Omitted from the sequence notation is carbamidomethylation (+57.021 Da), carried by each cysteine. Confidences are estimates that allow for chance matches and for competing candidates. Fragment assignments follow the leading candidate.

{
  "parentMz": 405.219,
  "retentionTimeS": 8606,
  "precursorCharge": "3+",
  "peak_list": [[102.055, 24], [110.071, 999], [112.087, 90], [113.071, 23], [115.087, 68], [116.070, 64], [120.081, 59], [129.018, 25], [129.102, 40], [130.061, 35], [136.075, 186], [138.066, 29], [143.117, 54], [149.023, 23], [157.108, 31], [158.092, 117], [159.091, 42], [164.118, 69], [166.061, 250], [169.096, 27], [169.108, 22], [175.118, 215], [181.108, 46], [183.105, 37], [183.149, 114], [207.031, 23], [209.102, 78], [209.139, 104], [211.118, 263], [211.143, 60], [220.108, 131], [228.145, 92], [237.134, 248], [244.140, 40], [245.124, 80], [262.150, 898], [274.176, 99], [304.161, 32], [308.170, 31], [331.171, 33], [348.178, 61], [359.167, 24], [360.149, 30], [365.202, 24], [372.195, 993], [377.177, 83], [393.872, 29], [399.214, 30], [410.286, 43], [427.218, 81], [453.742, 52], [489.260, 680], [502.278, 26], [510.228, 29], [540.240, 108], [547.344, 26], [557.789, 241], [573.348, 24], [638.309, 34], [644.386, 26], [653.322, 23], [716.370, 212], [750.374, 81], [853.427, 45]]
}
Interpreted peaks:
  175.118 y1
  262.150 y2
  377.177 y3
  540.240 y4
  653.322 y5
  750.374 y6
  453.742 y7++
  489.260 y8++
  557.789 y9++
  372.195 y9+++
  237.134 b2
  308.170 b3
  157.108 y1-H2O
  158.092 y1-NH3
  244.140 y2-H2O
  245.124 y2-NH3
  359.167 y3-H2O
  360.149 y3-NH3
  209.139 a2
  399.214 precursor-H2O+++
  181.108 int. HA-CO
  183.149 int. PI-CO
  209.102 int. HA
  211.143 int. PI
  228.145 int. AR
  365.202 int. HAR
  110.071 immonium H
  112.087 immonium R-NH3
  136.075 immonium Y
Top hit: VHARPIYDSR - 99%
Mods: none
Calculated mass: 1212.6364 Da
Intensity explained: 73%
Bonds covered: 9 of 9
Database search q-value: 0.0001
Observed mass: 1212.635 Da

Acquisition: The sample material stems from Brugia malayi. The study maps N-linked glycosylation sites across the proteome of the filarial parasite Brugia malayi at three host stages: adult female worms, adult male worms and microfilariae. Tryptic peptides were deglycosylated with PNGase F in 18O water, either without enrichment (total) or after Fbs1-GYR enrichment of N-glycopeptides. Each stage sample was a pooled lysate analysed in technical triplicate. The peptides result from digestion with trypsin. The mass spectrometer was Q Exactive.